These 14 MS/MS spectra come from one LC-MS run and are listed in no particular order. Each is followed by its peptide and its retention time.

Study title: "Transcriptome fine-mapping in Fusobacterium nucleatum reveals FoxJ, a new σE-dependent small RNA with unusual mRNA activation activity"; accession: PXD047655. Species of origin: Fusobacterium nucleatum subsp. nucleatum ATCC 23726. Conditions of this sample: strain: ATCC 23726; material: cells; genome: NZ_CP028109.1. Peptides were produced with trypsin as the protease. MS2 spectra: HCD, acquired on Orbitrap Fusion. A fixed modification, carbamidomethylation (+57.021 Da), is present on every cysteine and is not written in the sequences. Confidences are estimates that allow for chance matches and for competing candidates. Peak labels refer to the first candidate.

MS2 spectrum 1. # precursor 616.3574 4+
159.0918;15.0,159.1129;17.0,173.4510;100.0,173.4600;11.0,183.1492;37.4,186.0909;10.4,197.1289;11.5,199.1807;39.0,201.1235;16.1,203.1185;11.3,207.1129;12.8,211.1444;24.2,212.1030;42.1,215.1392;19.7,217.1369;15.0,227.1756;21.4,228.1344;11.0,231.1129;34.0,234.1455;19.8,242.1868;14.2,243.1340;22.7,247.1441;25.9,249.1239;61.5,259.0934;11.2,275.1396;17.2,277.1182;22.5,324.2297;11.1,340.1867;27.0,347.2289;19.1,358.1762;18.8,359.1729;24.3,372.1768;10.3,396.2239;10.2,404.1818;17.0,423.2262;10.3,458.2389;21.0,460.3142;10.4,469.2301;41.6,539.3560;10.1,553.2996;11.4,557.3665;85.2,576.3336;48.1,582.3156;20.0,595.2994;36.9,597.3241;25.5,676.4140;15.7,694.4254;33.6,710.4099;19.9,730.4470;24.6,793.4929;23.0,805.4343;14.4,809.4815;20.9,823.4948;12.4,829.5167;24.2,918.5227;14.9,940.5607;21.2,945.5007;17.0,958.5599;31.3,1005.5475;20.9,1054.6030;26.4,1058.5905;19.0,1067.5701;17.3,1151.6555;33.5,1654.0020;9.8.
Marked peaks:
ion	m/z
y2 +SK	234.1455
y3 +L	347.2289
y4 +L	460.3142
y5 +P	557.3665
y6 +H	694.4254
y7 +V	793.4929
y8 +F	940.5607
y9 +N	1054.6030
y10 +P	1151.6555
y10++	576.3336
b2 +EF	277.1182
b18++	1058.5905
y5-H2O	539.3560
y6-H2O	676.4140
b3-H2O	358.1762
b9-H2O	1067.5701
a2	249.1239
internal IIP	324.2297
internal PLE	340.1867
internal PNF	359.1729
internal LEE	372.1768
internal PNFV	458.2389
internal PLEE	469.2301
internal PLEEI	582.3156
internal PNFVH	595.2994
Interpretation: EFVLKPLEEIIPNFVHPLLSK
Estimated confidence: near certain
Could also be: nothing close
RT: 131.4 min

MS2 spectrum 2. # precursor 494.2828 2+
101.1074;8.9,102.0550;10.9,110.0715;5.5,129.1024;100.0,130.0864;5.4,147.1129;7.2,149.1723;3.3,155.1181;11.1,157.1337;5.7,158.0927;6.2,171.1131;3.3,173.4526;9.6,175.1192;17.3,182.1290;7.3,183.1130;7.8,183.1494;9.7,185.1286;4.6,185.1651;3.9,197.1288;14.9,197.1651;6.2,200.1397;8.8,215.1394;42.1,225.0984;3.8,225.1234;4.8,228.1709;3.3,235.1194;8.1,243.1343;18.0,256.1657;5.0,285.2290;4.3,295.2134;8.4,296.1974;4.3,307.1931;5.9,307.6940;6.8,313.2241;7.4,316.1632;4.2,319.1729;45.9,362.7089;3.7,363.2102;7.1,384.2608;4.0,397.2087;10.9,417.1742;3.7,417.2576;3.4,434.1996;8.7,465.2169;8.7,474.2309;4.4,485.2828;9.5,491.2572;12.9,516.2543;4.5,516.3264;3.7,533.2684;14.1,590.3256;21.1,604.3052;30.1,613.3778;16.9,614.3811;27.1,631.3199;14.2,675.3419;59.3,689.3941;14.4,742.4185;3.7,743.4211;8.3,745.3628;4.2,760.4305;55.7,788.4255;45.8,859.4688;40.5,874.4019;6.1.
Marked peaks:
ion	m/z
y1 +R	175.1192
y3 +SG	319.1729
y4 +D	434.1996
y5 +V	533.2684
y6 +A	604.3052
y7 +A	675.3419
y8 +I	788.4255
y9 +A	859.4688
b2 +KA	200.1397
b3 +I	313.2241
b4 +A	384.2608
y1-NH3	158.0927
y4-NH3	417.1742
b2-H2O	182.1290
b2-NH3	183.1130
b3-H2O	295.2134
b3-NH3	296.1974
a1	101.1074
a3	285.2290
p-H2O++	485.2828
internal AIA	256.1657
Interpretation: KAIAAVDSGR
Estimated confidence: near certain
Could also be: nothing close
Apparently also in the isolation window: ELEPVNRK/2 at m/z 492.78, with y1 147.1129, b2 243.1343, y3 417.2576, y4 516.3264, y5 613.3778, y6 742.4185
RT: 28.6 min

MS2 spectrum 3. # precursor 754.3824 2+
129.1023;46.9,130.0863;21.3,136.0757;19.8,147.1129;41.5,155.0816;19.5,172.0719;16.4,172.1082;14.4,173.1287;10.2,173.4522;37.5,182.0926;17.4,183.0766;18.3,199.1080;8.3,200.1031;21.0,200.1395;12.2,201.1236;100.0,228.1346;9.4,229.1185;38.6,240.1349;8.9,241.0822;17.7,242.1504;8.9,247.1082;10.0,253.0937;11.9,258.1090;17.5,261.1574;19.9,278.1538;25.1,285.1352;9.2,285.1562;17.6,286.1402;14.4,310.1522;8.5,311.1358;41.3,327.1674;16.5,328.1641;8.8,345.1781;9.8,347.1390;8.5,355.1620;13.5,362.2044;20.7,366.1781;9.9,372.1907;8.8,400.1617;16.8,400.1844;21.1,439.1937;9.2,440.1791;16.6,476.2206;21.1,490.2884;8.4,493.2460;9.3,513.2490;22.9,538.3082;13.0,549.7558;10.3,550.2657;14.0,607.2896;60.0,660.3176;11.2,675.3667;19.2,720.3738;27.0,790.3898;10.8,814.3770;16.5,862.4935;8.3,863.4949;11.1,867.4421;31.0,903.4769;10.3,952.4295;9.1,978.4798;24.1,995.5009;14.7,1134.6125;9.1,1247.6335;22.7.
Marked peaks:
ion	m/z
y1 +K	147.1129
y2 +N	261.1574
y3 +T	362.2044
y4 +M	493.2460
y5 +G	550.2657
y6 +G	607.2896
y7 +I	720.3738
y8 +F	867.4421
y9 +Q	995.5009
b2 +DI	229.1185
b3 +G	286.1402
b4 +N	400.1844
y1-H2O	129.1023
y1-NH3	130.0863
y3-NH3	345.1781
y4-NH3	476.2206
y9-NH3	978.4798
a2	201.1236
a4	372.1907
internal GN	172.0719
internal NI-CO	200.1395
internal NI	228.1346
internal IQ	242.1504
internal IGN	285.1562
internal MTN	347.1390
Interpretation: DIGNIQFIGGMTNK
Estimated confidence: near certain
Could also be: nothing close
RT: 94.0 min

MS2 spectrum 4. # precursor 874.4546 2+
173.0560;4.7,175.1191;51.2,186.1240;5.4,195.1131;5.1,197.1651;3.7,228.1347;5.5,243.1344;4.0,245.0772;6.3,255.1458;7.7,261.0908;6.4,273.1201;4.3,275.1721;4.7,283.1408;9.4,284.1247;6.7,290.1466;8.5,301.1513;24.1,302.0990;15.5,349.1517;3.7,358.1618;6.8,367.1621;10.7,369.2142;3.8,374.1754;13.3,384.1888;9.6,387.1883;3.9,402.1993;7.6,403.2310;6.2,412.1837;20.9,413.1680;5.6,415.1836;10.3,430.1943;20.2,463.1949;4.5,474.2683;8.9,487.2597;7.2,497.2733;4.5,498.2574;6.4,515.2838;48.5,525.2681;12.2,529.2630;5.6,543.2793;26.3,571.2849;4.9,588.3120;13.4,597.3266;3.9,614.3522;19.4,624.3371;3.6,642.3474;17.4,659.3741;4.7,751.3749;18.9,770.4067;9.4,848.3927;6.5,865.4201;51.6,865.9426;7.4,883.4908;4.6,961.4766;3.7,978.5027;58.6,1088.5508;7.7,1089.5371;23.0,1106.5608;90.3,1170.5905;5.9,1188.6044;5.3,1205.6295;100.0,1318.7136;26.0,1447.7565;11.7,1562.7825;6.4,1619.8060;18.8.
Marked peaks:
ion	m/z
y1 +R	175.1191
y2 +D	290.1466
y3 +I	403.2310
y4 +A	474.2683
y5 +N	588.3120
y6 +Y	751.3749
y7 +N	865.4201
y8 +L	978.5027
y9 +Q	1106.5608
y10 +V	1205.6295
y11 +I	1318.7136
y12 +E	1447.7565
y13 +D	1562.7825
y14 +G	1619.8060
b2 +KG	186.1240
b3 +D	301.1513
b4 +E	430.1943
b5 +I	543.2793
b6 +V	642.3474
b7 +Q	770.4067
b8 +L	883.4908
y2-NH3	273.1201
y5-NH3	571.2849
y7-NH3	848.3927
y8-NH3	961.4766
y9-H2O	1088.5508
y9-NH3	1089.5371
y10-NH3	1188.6044
b3-H2O	283.1408
b3-NH3	284.1247
b4-H2O	412.1837
b4-NH3	413.1680
b5-H2O	525.2681
b6-H2O	624.3371
a4	402.1993
a5	515.2838
a6	614.3522
p-NH3++	865.9426
internal GD	173.0560
internal VQ	228.1347
internal EI	243.1344
internal DE	245.0772
internal GDE	302.0990
internal YNA	349.1517
internal DEI	358.1618
internal GDEI	415.1836
internal NYNA	463.1949
Interpretation: KGDEIVQLNYNAIDR
Estimated confidence: near certain
Could also be: nothing close
RT: 75.6 min

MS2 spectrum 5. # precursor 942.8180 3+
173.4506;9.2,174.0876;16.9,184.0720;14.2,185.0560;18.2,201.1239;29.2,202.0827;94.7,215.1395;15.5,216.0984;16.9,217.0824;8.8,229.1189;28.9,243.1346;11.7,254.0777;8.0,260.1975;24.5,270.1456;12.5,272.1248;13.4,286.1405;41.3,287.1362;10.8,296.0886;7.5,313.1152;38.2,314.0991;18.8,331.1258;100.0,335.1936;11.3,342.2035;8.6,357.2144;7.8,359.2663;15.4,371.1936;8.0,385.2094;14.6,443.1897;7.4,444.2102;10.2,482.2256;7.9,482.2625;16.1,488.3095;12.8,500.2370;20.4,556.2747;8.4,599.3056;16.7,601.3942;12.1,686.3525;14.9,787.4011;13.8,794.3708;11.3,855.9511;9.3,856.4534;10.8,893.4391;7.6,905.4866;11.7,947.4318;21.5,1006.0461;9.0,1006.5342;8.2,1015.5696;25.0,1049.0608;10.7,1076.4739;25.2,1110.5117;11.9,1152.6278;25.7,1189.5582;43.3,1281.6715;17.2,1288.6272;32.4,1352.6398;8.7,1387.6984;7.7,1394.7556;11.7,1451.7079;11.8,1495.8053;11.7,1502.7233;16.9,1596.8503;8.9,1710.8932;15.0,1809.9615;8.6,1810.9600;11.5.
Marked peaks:
ion	m/z
y2 +IK	260.1975
y3 +V	359.2663
y4 +E	488.3095
y5 +L	601.3942
y9	1015.5696
y10 +H	1152.6278
y11 +E	1281.6715
y12 +L	1394.7556
y13 +T	1495.8053
y14 +T	1596.8503
y15 +N	1710.8932
y15++	855.9511
y16 +V	1809.9615
y16++	905.4866
y19++ +SSI	1049.0608
b2 +NS	202.0827
b3 +E	331.1258
b4 +I	444.2102
b2-H2O	184.0720
b2-NH3	185.0560
b3-H2O	313.1152
b3-NH3	314.0991
a2	174.0876
internal SI	201.1239
internal IT	215.1395
internal TN	216.0984
internal SE	217.0824
internal EV	229.1189
internal EI	243.1346
internal TNA	287.1362
internal EVL	342.2035
y15++ isotope	856.4534
y16 isotope	1810.9600
Interpretation: NSEITNASSIVNTTLEHGEEVLEVIK
Estimated confidence: near certain
Could also be: nothing close
RT: 130.9 min

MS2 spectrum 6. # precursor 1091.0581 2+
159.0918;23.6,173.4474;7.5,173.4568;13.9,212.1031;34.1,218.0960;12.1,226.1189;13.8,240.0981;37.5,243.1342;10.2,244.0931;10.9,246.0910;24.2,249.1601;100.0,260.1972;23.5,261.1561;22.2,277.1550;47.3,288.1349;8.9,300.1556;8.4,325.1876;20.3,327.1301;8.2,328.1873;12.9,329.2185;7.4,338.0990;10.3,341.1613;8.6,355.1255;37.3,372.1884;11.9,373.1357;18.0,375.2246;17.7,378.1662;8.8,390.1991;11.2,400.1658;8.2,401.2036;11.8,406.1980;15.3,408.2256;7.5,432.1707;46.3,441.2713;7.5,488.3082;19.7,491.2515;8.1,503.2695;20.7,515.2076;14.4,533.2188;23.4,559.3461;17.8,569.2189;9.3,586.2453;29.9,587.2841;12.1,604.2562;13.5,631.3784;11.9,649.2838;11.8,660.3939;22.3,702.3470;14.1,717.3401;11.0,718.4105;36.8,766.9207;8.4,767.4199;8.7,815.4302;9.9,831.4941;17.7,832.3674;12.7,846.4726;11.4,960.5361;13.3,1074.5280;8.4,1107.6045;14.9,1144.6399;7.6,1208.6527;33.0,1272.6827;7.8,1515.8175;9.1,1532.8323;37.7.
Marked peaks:
ion	m/z
y2 +NK	261.1561
y3 +E	390.1991
y5 +KL	631.3784
y6 +S	718.4105
y7 +I	831.4941
y8 +E	960.5361
y9 +F	1107.6045
y10 +T	1208.6527
y13 +PNI	1532.8323
y13++	766.9207
b2 +YI	277.1550
b3 +E	406.1980
b5 +QD	649.2838
y3-H2O	372.1884
y13-NH3	1515.8175
y14-H2O++	815.4302
a2	249.1601
internal PNI	325.1876
internal DPN	327.1301
internal ISK	329.2185
internal EQD-H2O	355.1255
internal EQD	373.1357
internal TFE	378.1662
internal ITFE	491.2515
internal PNITFE	702.3470
y13++ isotope	767.4199
Interpretation: YIEQDPNITFEISKLENK
Estimated confidence: near certain
Could also be: nothing close
RT: 97.4 min

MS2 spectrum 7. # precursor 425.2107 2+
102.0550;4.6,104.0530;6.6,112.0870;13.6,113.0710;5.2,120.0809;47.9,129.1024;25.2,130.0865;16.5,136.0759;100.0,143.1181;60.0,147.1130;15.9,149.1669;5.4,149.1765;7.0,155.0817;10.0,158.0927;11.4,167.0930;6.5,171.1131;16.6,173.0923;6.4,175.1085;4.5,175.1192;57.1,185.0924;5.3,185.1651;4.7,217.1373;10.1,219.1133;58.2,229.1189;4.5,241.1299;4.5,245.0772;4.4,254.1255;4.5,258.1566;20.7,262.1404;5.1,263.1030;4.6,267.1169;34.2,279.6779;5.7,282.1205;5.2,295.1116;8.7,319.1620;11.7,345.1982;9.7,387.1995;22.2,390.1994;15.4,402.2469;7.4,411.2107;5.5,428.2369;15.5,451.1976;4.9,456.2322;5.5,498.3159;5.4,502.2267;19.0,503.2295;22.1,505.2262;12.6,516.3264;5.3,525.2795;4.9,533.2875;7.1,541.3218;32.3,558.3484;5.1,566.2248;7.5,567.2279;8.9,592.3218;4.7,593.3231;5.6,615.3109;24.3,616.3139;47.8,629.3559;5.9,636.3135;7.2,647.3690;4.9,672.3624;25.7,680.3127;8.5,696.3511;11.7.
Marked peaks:
ion	m/z
y1 +R	175.1192
y3 +EM(+15.99)	451.1976
y4 +D	566.2248
b2 +AV	171.1131
y1-NH3	158.0927
y2-CH4SO	258.1566
y3-CH4SO	387.1995
y4-CH4SO	502.2267
y5-CH4SO	615.3109
a2	143.1181
E immonium	102.0550
M immonium	104.0530
R-NH3 immonium	112.0870
Interpretation: AVIDEM(+15.99)R
Estimated confidence: near certain
Could also be: nothing close
RT: 33.0 min

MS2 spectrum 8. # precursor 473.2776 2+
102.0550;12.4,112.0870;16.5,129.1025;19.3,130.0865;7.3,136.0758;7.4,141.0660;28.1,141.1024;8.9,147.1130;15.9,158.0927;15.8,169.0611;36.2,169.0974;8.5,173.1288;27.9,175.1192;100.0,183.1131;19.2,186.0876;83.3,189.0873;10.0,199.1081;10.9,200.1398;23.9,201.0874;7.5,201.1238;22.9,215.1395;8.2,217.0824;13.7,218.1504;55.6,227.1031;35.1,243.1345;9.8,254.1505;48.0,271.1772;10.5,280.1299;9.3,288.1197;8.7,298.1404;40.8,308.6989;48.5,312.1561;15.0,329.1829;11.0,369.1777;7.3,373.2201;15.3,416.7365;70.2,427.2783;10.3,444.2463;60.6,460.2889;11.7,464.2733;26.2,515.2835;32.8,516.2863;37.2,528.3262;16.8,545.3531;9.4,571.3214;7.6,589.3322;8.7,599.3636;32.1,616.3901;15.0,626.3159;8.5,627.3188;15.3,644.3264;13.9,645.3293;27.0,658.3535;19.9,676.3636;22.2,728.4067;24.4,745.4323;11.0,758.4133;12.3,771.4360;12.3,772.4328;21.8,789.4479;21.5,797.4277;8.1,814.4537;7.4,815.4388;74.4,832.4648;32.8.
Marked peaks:
ion	m/z
y1 +R	175.1192
y4 +TLR	545.3531
y5 +A	616.3901
y5++	308.6989
y6 +E	745.4323
y6++	373.2201
y7 +S	832.4648
y7++	416.7365
b2 +IS	201.1238
b7	771.4360
y1-NH3	158.0927
y3-NH3	427.2783
y4-NH3	528.3262
y5-NH3	599.3636
y6-NH3	728.4067
y7-H2O	814.4537
y7-NH3	815.4388
b2-H2O	183.1131
b3-H2O	312.1561
a2	173.1288
p-H2O++	464.2733
internal SE-CO	189.0873
internal EA	201.0874
internal TL	215.1395
internal SE	217.0824
internal SEA	288.1197
E immonium	102.0550
R-NH3 immonium	112.0870
Interpretation: ISEATLRR
Estimated confidence: near certain
Could also be: nothing close
RT: 36.9 min

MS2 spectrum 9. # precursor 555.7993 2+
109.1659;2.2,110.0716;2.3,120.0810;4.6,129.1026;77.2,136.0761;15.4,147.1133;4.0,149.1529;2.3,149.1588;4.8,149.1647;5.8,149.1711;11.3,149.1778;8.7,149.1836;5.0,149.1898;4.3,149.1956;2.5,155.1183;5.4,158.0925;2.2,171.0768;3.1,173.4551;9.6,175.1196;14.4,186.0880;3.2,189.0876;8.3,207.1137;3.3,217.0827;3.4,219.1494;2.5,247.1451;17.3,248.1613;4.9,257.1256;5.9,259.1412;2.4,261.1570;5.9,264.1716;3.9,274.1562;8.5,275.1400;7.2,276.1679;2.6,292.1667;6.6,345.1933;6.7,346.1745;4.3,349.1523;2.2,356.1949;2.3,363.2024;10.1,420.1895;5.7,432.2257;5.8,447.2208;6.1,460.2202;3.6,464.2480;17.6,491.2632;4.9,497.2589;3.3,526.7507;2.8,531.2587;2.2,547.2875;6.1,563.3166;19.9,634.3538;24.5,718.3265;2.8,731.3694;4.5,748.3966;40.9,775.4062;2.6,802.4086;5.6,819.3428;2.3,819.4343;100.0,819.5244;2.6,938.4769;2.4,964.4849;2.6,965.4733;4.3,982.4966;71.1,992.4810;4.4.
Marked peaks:
ion	m/z
y1 +R	175.1196
y2 +T	276.1679
y4 +TS	464.2480
y5 +V	563.3166
y6 +A	634.3538
y8 +AN	819.4343
y9 +Y	982.4966
b2 +KY	292.1667
b3 +A	363.2024
b7	748.3966
y1-NH3	158.0925
y2-NH3	259.1412
y4-NH3	447.2208
y8-NH3	802.4086
y9-H2O	964.4849
y9-NH3	965.4733
b2-H2O	274.1562
b2-NH3	275.1400
b3-H2O	345.1933
b3-NH3	346.1745
b4-NH3	460.2202
b5-NH3	531.2587
b7-NH3	731.3694
a2	264.1716
p-NH3++	547.2875
internal TS-H2O	171.0768
internal AN	186.0880
internal TS	189.0876
internal ANA	257.1256
internal YAN	349.1523
internal ANAV	356.1949
internal YANA	420.1895
Y immonium	136.0761
Interpretation: KYANAVTSTR
Estimated confidence: near certain
Could also be: nothing close
RT: 28.4 min

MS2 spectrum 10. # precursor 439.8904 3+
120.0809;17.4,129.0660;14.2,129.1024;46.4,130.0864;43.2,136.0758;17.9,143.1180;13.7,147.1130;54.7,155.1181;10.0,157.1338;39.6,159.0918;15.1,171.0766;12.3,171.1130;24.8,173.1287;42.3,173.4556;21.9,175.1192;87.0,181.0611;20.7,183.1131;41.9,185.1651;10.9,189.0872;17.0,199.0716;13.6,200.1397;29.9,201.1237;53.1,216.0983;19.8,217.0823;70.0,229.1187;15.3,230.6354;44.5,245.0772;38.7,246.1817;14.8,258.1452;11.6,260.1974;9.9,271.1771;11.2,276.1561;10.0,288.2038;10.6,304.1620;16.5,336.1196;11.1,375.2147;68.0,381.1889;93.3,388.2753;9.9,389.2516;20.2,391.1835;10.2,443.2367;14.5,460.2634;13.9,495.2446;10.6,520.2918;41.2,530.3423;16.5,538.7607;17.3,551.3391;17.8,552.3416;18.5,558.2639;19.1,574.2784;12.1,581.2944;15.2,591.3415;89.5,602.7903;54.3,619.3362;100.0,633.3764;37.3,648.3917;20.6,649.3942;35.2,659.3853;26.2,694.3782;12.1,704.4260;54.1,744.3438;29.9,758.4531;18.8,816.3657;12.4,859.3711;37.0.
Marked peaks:
ion	m/z
y1 +R	175.1192
y2 +E	304.1620
y3 +R	460.2634
y3++	230.6354
y5++ +WD	381.1889
y7++ +LD	495.2446
y8++ +S	538.7607
y9++ +A	574.2784
y10++ +G	602.7903
b2 +LG	171.1130
y3-NH3	443.2367
y4-NH3	558.2639
y5-NH3	744.3438
y6-NH3	859.3711
a2	143.1180
internal GAS	216.0983
W immonium	159.0918
Interpretation: LGASLDWDRER
Estimated confidence: near certain
Could also be: nothing close
RT: 66.2 min

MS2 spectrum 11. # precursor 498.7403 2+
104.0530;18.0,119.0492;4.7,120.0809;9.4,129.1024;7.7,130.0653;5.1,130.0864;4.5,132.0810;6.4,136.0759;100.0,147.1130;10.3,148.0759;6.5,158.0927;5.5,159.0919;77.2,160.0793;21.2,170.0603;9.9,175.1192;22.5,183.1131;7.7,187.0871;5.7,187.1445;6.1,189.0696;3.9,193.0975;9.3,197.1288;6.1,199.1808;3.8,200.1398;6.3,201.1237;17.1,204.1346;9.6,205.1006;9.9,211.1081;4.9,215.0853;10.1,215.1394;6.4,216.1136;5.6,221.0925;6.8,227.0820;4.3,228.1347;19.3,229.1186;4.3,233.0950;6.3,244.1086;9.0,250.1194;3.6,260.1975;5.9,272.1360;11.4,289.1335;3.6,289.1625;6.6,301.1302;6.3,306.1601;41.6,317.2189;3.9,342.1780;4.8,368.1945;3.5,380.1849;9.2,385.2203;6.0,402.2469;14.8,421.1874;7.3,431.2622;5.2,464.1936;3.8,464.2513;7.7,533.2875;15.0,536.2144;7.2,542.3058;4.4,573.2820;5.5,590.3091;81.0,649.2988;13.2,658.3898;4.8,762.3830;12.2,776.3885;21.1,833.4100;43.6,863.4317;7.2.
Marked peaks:
ion	m/z
y1 +R	175.1192
y2 +N	289.1625
y3 +L	402.2469
y4 +M	533.2875
y5 +G	590.3091
y6 +W	776.3885
y7 +G	833.4100
b2 +YG	221.0925
b4 +WG	464.1936
y1-NH3	158.0927
y2-NH3	272.1360
y3-NH3	385.2203
y5-NH3	573.2820
y6-NH3++	380.1849
a2	193.0975
internal GM	189.0696
internal LN-CO	200.1398
internal GW-CO	216.1136
internal LN	228.1347
internal GW	244.1086
internal GWG	301.1302
M immonium	104.0530
Y immonium	136.0759
W immonium	159.0919
Interpretation: YGWGMLNR
Estimated confidence: near certain
Could also be: nothing close
RT: 80.6 min

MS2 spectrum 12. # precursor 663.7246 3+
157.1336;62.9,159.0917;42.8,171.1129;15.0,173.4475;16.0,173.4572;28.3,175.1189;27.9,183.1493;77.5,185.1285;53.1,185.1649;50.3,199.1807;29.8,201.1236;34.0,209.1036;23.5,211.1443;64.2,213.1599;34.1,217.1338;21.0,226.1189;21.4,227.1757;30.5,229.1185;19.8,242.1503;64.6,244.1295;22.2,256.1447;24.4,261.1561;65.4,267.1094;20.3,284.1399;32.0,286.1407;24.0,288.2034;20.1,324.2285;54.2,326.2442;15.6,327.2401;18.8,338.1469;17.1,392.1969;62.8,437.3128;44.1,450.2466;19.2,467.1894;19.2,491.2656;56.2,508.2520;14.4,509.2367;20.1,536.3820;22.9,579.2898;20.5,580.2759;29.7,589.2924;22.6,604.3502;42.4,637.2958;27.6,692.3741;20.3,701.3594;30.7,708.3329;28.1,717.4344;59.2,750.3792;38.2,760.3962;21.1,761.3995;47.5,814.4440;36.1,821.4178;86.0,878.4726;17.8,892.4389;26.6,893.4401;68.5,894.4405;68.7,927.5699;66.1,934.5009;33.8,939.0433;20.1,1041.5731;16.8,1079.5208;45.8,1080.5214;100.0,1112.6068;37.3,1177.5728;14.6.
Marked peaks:
ion	m/z
y2 +NK	261.1561
y3 +M	392.1969
y4 +V	491.2656
y5 +I	604.3502
y6 +I	717.4344
y8 +PI	927.5699
b2 +IA	185.1285
b3 +G	242.1503
b7	692.3741
b8 +E	821.4178
b9 +L	934.5009
y2-NH3	244.1295
a2	157.1336
internal PII	324.2285
internal IIV	326.2442
internal AHE	338.1469
internal PIII	437.3128
internal AHEE	467.1894
internal HEEL	509.2367
internal PIIIV	536.3820
Interpretation: IAGIAHEELKPIIIVMNK
Estimated confidence: near certain
Could also be: nothing close
RT: 91.5 min

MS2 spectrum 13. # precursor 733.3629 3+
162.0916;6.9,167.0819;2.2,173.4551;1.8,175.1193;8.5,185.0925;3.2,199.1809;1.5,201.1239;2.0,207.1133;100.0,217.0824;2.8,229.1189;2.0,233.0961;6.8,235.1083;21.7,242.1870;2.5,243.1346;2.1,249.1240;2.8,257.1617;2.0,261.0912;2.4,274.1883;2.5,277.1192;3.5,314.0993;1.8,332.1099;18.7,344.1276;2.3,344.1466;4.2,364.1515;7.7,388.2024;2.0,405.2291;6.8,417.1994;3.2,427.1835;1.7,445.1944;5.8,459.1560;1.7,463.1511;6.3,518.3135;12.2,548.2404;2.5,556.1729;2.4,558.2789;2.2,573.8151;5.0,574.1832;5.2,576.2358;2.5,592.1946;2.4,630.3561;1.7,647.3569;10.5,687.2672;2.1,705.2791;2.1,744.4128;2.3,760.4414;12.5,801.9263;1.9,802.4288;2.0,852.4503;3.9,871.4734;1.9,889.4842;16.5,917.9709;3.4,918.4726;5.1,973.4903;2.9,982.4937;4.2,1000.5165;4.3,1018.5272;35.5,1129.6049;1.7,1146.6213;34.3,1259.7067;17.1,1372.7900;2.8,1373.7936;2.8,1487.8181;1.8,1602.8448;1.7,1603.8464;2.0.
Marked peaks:
ion	m/z
y1 +R	175.1193
y2 +V	274.1883
y3 +M	405.2291
y4 +I	518.3135
y5 +E	647.3569
y6 +L	760.4414
y7 +E	889.4842
y8 +E	1018.5272
y9 +K	1146.6213
y9++	573.8151
y10 +L	1259.7067
y10++	630.3561
y11 +L	1372.7900
y12 +D	1487.8181
y12++	744.4128
y13 +D	1602.8448
y13++	801.9263
y14++ +T	852.4503
y15++ +M	917.9709
y16++ +E	982.4937
b2 +SF	235.1083
b3 +E	364.1515
y2-NH3	257.1617
y3-NH3	388.2024
y7-H2O	871.4734
y8-H2O	1000.5165
y9-NH3	1129.6049
y16-H2O++	973.4903
a2	207.1133
internal DL-CO	201.1239
internal TD	217.0824
internal DL	229.1189
internal MT	233.0961
internal LK	242.1870
internal EL	243.1346
internal FE-CO	249.1240
internal EM	261.0912
internal FE	277.1192
internal TDD-H2O	314.0993
internal TDD	332.1099
internal DDL	344.1466
internal TDDL	445.1944
internal MTDD	463.1511
y13++ isotope	802.4288
y15++ isotope	918.4726
y11 isotope	1373.7936
y13 isotope	1603.8464
Interpretation: SFEMTDDLLKEELEIMVR
Estimated confidence: near certain
Could also be: nothing close
RT: 131.0 min

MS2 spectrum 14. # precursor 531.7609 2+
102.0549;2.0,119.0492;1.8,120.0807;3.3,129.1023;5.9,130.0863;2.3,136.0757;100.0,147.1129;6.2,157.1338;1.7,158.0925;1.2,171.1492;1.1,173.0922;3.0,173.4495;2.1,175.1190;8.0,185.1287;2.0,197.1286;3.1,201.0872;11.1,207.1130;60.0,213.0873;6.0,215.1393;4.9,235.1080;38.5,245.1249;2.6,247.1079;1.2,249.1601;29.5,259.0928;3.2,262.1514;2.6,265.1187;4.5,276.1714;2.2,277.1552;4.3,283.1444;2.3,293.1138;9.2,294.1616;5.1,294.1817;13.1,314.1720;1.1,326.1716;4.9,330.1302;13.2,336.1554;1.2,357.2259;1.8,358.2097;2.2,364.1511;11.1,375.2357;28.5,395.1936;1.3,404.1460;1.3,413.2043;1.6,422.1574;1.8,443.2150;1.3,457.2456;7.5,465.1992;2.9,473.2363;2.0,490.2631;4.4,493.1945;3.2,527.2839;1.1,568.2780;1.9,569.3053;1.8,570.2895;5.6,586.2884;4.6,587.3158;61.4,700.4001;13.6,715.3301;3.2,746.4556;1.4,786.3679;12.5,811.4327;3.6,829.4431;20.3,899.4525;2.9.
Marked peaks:
ion	m/z
y1 +K	147.1129
y2 +F	294.1817
y3 +Y	457.2456
y4 +E	586.2884
y5 +E	715.3301
y6 +A	786.3679
y7 +L	899.4525
b2 +YL	277.1552
y1-H2O	129.1023
y1-NH3	130.0863
y2-H2O	276.1714
y4-H2O	568.2780
a2	249.1601
internal LAE	314.1720
internal AEE	330.1302
internal EEY-H2O	404.1460
internal EEY	422.1574
internal LAEE	443.2150
internal AEEY	493.1945
E immonium	102.0549
F immonium	120.0807
Y immonium	136.0757
Interpretation: YLAEEYFK
Estimated confidence: near certain
Could also be: nothing close
Apparently also in the isolation window: AYEIPDLSR/2 at m/z 532.27, with y1 175.1190, b2 235.1080, y2 262.1514, b3 364.1511, y3 375.2357, y4 490.2631, y5 587.3158, y6 700.4001, y7 829.4431
RT: 75.4 min